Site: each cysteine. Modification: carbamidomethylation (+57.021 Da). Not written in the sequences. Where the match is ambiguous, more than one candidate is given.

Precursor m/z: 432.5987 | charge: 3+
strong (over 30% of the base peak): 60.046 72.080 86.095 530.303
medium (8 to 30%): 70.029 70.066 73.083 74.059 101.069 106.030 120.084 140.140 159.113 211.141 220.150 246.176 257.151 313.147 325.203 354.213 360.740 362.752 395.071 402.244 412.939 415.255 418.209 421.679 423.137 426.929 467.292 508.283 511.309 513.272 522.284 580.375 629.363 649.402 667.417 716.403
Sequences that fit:
#1 GAKPILSVQNLR: 99%
Chemical formula: C57H102N18O16; Calculated mass: 1294.7721 Da; Precursor error: +1.7 ppm; Explained intensity: 57%; Bonds covered: 6 of 11; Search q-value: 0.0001; Species: Haloferax mediterranei; Neutral mass: 1294.774 Da
Peak annotations: 70.066: imm. P | 72.080: imm. V | 73.083: imm. V 13C | 86.095: imm. L/I | 211.141: int PI | 325.203: b(7)-H2O++ | 354.213: b(4) | 402.244: y(3) | 415.255: y(7)++ | 426.929: parent-NH3+++ | 467.292: b(5) | 511.309: y(9)-H2O++ | 513.272: y(4)-NH3 | 530.303: y(4) | 580.375: b(6) | 629.363: y(5) | 649.402: b(7)-H2O | 667.417: b(7) | 716.403: y(6)

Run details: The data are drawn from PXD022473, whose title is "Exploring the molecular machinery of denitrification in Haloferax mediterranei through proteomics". Sample: Haloferax mediterranei ATCC 33500. Sample details: strain: R-4 (ATCC 33500); material: membrane fraction (detergent micelles); genotype: wild type; treatment: anaerobic with 50 mM nitrate (denitrifying); time: 6 days anaerobic incubation; medium: 20% salt water with 0.5% yeast extract; extract: Triton X-100 solubilised membrane proteins; method: reversed-phase peptide LC, positive ESI QTOF, Auto MS/MS. Cleaved with trypsin. Fragmentation: CID.